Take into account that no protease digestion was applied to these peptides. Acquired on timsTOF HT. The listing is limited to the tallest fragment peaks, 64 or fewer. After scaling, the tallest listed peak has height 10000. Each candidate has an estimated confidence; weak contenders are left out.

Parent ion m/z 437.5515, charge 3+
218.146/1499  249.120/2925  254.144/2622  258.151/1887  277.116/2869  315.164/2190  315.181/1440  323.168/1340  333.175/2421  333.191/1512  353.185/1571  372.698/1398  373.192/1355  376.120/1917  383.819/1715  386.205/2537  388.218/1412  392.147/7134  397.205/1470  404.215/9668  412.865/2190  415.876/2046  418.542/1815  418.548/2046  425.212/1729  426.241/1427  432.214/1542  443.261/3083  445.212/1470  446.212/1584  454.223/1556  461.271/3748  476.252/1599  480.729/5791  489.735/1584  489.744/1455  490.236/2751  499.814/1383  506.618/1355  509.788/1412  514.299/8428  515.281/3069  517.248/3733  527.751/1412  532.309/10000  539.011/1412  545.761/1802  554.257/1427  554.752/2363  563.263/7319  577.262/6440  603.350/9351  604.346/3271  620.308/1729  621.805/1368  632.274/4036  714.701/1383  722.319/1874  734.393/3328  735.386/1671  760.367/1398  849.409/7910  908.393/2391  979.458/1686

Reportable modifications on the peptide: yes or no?
No, none.

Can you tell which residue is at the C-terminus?
Alanine (A).

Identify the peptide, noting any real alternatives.
1) GKFEDMAKADKA (99%)

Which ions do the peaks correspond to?
  218.146 y2
  277.116 int FE
  315.164 y3-18
  315.181 b3-18
  333.175 y3
  333.191 b3
  376.120 int EDM
  386.205 y4-18
  392.147 int FED
  404.215 y4
  418.542 y11^3
  425.212 y8^2
  443.261 int KADK
  445.212 b4-17
  454.223 b8^2
  480.729 b9-18^2
  489.735 b9^2
  514.299 y5-18
  515.281 y5-17
  532.309 y5
  554.257 y10-18^2
  554.752 y10-17^2
  563.263 y10^2
  577.262 b5
  603.350 y6
  734.393 y7
  849.409 y8